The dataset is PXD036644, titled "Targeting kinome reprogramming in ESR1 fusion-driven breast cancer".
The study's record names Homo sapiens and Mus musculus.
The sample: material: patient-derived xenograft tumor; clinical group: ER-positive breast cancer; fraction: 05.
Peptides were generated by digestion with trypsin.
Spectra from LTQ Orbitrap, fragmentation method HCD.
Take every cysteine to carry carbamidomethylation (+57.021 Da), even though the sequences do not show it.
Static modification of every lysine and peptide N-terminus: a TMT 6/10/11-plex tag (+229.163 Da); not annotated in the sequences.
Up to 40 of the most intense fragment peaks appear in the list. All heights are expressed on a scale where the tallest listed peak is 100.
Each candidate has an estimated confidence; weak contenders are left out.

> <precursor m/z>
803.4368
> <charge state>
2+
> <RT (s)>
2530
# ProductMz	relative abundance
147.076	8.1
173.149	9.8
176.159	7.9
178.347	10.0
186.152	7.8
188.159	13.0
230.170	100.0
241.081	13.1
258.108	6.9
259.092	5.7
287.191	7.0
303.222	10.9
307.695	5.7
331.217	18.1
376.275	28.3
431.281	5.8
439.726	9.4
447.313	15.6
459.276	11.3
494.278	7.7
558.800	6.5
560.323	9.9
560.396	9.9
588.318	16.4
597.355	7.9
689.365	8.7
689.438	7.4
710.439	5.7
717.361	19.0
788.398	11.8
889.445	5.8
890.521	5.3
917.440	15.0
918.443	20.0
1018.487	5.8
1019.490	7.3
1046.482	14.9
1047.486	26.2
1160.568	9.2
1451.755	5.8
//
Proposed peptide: TQEEAEELAK (99%)
Calculated mass: 1604.8663 Da; Matched intensity: 62%; Bond coverage: 9 of 9; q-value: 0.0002; Order not shown by the fragments: none
Fragment annotation:
intact tag 230.170
a_1+ 303.222
b_1+ 331.217
y_1+ 376.275
a_2+ 431.281
y_2+ 447.313
b_2+ 459.276
a_3+ 560.323
y_3+ 560.396
b_3+ 588.318
a_4+ 689.365
y_4+ 689.438
b_4+ 717.361
b_5+ 788.398
a_6+ 889.445
b_6+ 917.440
a_7+ 1018.487
a_7+ isotope 1019.490
b_7+ 1046.482